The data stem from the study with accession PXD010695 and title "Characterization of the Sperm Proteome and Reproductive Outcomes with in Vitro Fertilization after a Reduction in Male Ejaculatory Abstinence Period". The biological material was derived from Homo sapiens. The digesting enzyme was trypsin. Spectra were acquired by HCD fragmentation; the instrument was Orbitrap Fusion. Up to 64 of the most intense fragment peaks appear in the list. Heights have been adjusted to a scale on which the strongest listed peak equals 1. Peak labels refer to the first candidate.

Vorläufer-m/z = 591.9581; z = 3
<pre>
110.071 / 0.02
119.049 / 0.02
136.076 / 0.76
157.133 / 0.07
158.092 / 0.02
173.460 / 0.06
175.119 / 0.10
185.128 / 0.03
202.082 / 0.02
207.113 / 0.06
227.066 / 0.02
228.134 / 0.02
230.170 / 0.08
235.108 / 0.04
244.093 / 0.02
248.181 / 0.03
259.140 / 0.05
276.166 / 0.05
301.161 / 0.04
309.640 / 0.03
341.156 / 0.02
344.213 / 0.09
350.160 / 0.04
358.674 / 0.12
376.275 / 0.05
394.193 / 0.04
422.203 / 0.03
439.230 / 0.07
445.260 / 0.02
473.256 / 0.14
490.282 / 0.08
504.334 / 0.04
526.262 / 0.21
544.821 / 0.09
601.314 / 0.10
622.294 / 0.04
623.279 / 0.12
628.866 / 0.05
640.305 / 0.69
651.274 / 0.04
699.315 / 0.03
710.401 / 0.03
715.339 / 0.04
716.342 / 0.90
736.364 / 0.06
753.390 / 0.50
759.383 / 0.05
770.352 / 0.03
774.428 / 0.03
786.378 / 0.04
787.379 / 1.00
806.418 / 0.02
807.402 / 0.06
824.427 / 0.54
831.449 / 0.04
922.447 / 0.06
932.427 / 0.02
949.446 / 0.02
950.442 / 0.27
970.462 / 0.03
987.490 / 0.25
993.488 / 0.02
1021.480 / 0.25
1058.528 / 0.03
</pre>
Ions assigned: {"y(1) +R": 175.12, "y(2) +T": 276.17, "y(3) +Y": 439.23, "y(4) +S": 526.26, "y(5) +N": 640.31, "y(6) +I": 753.39, "y(7) +A": 824.43, "y(8) +Y": 987.49, "y(9) +A": 1058.53, "b(1) +[TMT6plex]-N": 344.21, "b(2) +E": 473.26, "b(3) +Q": 601.31, "b(4) +D": 716.34, "b(5) +A": 787.38, "b(6) +Y": 950.44, "b(7) +A": 1021.48, "y(1)-NH3": 158.09, "y(2)-NH3": 259.14, "y(3)-NH3": 422.20, "y(5)-H2O": 622.29, "y(5)-NH3": 623.28, "y(6)-NH3": 736.36, "y(7)-H2O": 806.42, "y(7)-NH3": 807.40, "y(8)-NH3": 970.46, "b(4)-NH3": 699.32, "b(5)-NH3": 770.35, "b(6)-H2O": 932.43, "a(2)": 445.26, "a(5)": 759.38, "a(6)": 922.45, "a(7)": 993.49, "internal AI-CO": 157.13, "internal AI": 185.13, "internal NS": 202.08, "internal AY-CO": 207.11, "internal IN": 228.13, "internal AY": 235.11, "internal QD": 244.09, "Y immonium": 136.08, "tag ion": 230.17}
Peptide: [TMT6plex]-NEQDAYAINSYTR (almost certain)
Modified residues: a TMT 6/10/11-plex tag on the N-terminus | Precursor mass error: -0.4 ppm | Bond coverage: 12 of 12 | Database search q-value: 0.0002 | Taxon: Homo sapiens | Residues the ladder does not order: none